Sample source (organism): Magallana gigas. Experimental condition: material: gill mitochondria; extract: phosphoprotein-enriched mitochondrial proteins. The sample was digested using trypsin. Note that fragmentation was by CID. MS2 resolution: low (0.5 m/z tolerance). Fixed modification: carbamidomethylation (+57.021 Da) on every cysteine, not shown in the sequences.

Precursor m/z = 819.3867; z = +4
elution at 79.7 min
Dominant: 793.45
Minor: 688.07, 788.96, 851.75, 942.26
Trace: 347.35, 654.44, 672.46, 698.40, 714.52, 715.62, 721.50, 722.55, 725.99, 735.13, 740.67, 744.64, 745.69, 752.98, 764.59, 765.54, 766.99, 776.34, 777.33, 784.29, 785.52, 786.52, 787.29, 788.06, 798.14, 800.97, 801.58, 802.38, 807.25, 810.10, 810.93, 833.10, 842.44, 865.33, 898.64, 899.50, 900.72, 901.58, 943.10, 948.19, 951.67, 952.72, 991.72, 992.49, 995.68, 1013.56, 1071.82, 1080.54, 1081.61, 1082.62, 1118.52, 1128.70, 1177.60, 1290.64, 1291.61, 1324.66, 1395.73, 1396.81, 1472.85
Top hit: not identified
Measured neutral mass: 3273.518 Da